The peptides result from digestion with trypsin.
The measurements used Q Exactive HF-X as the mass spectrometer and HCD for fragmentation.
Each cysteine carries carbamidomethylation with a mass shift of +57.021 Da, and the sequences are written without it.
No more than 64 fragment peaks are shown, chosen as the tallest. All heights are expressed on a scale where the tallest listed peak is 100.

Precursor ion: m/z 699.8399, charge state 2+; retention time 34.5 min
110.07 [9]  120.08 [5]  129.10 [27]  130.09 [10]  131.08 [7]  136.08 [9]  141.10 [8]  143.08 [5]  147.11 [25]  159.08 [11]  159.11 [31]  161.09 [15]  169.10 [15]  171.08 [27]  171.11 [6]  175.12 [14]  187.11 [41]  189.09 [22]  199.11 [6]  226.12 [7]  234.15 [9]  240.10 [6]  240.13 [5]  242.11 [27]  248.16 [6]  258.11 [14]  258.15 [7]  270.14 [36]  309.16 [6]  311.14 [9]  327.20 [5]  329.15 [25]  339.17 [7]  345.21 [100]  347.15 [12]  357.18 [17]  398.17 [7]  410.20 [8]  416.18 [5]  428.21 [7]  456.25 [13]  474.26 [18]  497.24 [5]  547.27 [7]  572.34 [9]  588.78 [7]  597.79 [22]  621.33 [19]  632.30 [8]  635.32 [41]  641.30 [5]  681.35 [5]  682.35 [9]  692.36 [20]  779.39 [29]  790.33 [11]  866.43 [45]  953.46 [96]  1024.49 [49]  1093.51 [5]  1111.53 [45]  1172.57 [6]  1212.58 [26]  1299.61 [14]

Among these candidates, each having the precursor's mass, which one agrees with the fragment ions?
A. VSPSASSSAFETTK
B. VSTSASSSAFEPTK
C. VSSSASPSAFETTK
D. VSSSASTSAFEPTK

B fits best. How many b and y ions match? 5 for A, 14 for B, 5 for C and 10 for D.

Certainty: 0.99
Ion assignments: 120.08 [imm F], 129.10 [y1-H2O], 130.09 [y1-NH3], 131.08 [int(SA-CO)], 147.11 [y1], 159.08 [int(SA)], 159.11 [a2], 161.09 [int(ST-CO)], 169.10 [b2-H2O], 171.08 [int(ST-H2O)], 171.11 [int(PT-CO)], 187.11 [b2], 189.09 [int(ST)], 199.11 [int(PT)], 248.16 [y2], 270.14 [b3-H2O], 327.20 [y3-H2O], 345.21 [y3], 347.15 [int(STSA)], 357.18 [b4-H2O], 428.21 [b5-H2O], 456.25 [y4-H2O], 474.26 [y4], 547.27 [y11-H2O^2], 597.79 [y12-H2O^2], 621.33 [y5], 641.30 [y13-H2O^2], 692.36 [y6], 779.39 [y7], 866.43 [y8], 953.46 [y9], 1024.49 [y10], 1093.51 [y11-H2O], 1111.53 [y11], 1212.58 [y12], 1299.61 [y13]